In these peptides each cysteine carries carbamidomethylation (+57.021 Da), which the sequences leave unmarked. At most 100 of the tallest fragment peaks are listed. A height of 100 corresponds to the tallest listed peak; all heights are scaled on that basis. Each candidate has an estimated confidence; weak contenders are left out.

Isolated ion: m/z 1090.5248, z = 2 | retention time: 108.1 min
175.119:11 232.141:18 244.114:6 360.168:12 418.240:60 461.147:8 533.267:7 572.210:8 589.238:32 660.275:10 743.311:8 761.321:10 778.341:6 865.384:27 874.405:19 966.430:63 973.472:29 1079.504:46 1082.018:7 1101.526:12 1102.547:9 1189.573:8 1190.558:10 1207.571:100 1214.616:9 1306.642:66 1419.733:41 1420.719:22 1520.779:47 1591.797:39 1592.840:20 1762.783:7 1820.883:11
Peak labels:
y1 175.119
y2 232.141
b3 360.168
y4 418.240
internal ACND 461.147
y5 533.267
b5-NH3 572.210
b5 589.238
b6 660.275
b7-H2O 743.311
b7 761.321
y7 778.341
y8 865.384
b8 874.405
y9 966.430
b9 973.472
y10 1079.504
parent-NH3^2 1082.018
b10 1101.526
y11-H2O 1189.573
y11-NH3 1190.558
y11 1207.571
b11 1214.616
y12 1306.642
y13 1419.733
y14 1520.779
y15 1591.797
b16 1762.783
y17 1820.883
Best candidate: KACNDATLVQITSNMDSVGR
Conf.: 0.99
PTMs: only the fixed ones
Chemical formula: C87H150N28O33S2
Calculated monoisotopic mass: 2179.0362 Da
Error: -0.5 ppm
Intensity explained: 93%
Cleavages seen: 14 of 19
Protein match: Guanine nucleotide-binding protein subunit beta-4 (Gnb4, P29387)
Position in protein: 23-42
Taxon: Mus musculus
Precursor neutral mass: 2179.035 Da
Stretches of unproven order: K1-C3, N4-D5, N14-M15, S17-V18

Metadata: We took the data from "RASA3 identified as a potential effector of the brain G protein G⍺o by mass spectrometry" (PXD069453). In terms of species, the sample is from Mus musculus. The sample: material: whole brain lysate immunoprecipitate; treatment: anti-Gαo IP, GDP; dose: 100 µM nucleotide; extract: gel plug in-gel tryptic digest. For digestion, trypsin was used. Mass spectrometer: Q Exactive Plus.